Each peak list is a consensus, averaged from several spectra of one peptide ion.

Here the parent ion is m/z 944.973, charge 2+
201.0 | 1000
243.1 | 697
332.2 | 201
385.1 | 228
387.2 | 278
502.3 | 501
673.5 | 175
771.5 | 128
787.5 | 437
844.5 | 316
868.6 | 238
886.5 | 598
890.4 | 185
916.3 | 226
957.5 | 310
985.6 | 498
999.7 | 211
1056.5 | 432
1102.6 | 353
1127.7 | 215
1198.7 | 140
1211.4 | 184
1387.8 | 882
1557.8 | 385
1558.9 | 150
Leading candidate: SVDEAAN[Deamidated]SDIVDKLVAEL (confidence 0.90)
Modifications: deamidation on N7
Cleavages seen: 6 of 17
Source protein: ATP synthase subunit b (atpF, P0ABA0)
Order not fixed by the main ion series: S1-A5, A6-D9, D12-K13, L14-V15, A16-L18
Peaks accounted for:
201.0 | 1000 = ?
243.1 | 697 = y2-H2O
332.2 | 201 = y3
385.1 | 228 = ?
387.2 | 278 = ?
502.3 | 501 = b5
673.5 | 175 = b13++
771.5 | 128 = ?
787.5 | 437 = y7
844.5 | 316 = ?
868.6 | 238 = y8-H2O
886.5 | 598 = y8
890.4 | 185 = b9
916.3 | 226 = ?
957.5 | 310 = ?
985.6 | 498 = ?
999.7 | 211 = y9
1056.5 | 432 = ?
1102.6 | 353 = b11
1127.7 | 215 = ?
1198.7 | 140 = ?
1211.4 | 184 = ?
1387.8 | 882 = y13
1557.8 | 385 = b15
1558.9 | 150 = b15 13C

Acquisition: The sample derives from Escherichia coli. How were the ions fragmented? By HCD. Expect fragment mass errors of up to 0.5 m/z.